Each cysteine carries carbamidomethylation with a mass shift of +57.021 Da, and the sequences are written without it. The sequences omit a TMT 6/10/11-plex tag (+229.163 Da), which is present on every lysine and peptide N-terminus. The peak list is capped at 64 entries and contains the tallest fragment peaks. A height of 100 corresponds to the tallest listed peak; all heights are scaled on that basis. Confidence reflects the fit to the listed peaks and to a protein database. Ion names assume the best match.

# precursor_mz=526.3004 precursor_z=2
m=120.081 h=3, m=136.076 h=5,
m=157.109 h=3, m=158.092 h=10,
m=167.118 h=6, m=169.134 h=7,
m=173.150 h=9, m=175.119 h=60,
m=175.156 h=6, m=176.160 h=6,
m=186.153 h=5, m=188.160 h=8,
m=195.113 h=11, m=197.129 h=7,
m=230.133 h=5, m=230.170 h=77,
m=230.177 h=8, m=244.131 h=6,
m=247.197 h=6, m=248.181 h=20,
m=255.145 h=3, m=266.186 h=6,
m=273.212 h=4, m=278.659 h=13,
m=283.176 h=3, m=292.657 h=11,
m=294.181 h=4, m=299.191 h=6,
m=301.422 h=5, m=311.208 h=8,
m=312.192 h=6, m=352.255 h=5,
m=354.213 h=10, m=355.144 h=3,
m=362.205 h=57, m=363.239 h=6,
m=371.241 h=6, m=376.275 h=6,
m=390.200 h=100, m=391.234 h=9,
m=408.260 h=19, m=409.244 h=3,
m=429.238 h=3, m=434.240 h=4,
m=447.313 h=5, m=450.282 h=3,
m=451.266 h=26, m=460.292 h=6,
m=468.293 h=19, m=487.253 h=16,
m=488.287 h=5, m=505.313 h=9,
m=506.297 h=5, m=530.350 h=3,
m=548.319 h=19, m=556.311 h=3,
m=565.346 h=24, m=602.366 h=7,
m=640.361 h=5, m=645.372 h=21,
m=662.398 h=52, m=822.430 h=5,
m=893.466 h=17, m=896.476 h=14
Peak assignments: y1 (175.119) | y3 (371.241) | y4 (468.293) | y5 (565.346) | y5(2+) (283.176) | y6 (662.398) | b1 (390.200) | b2 (487.253) | y1-H2O (157.109) | y1-NH3 (158.092) | y3-NH3 (354.213) | y4-H2O (450.282) | y4-NH3 (451.266) | y5-NH3 (548.319) | y6-NH3 (645.372) | a1 (362.205) | a3 (556.311) | internal PP-CO (167.118) | internal PV-CO (169.134) | internal PP (195.113) | internal PV (197.129) | internal PPV (294.181) | internal PPPV (391.234) | internal PPPPV (488.287) | intact tag (230.170)
Sequence: CPPPPVR
Certainty: 0.99
Molecular formula: C44[13C]4H79N12[15N]O11S | Calculated monoisotopic mass: 1050.5847 Da | Matched intensity: 67% | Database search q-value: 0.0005 | Protein: Large ribosomal subunit protein mL44 (Mrpl44, Q9CY73) | Residues: 53-59 | Measured neutral mass: 1050.586 Da

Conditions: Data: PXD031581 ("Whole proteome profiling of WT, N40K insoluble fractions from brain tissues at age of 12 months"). The sample was obtained from Mus musculus. The peptides result from digestion with trypsin. Tandem mass spectra were obtained on Q Exactive HF by means of HCD fragmentation.